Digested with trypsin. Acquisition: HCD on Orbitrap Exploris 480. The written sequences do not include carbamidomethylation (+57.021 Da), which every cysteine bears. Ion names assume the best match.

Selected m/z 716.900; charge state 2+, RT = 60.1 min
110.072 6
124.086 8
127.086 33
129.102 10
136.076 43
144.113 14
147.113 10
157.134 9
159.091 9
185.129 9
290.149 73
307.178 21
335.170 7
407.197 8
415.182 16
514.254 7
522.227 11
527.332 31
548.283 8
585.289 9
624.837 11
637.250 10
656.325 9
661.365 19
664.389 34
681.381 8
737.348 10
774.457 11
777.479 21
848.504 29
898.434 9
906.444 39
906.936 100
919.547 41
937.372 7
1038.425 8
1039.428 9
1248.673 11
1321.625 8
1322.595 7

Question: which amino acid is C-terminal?
Arginine, i.e. R.

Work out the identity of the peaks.
m/z 110.072: imm(H)
m/z 157.134: a_2
m/z 185.129: b_2
m/z 415.182: b_4
m/z 514.254: b_5
m/z 527.332: y_5
m/z 585.289: b_6
m/z 624.837: y_12++
m/z 656.325: b_7
m/z 664.389: y_6
m/z 681.381: y_13++
m/z 777.479: y_7
m/z 848.504: y_8
m/z 919.547: y_9
m/z 1248.673: y_12

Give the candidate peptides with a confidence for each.
1. ALDDVAALHGPVVR, probability 99%

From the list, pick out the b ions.
b2, b4, b5, b6 and b7.

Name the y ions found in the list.
y5, y6, y7, y8, y9, y12 and y13.

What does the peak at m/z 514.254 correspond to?
m/z 514.254 is assigned as b_5, that is, the first 5 residues (ALDDV), charge 1+.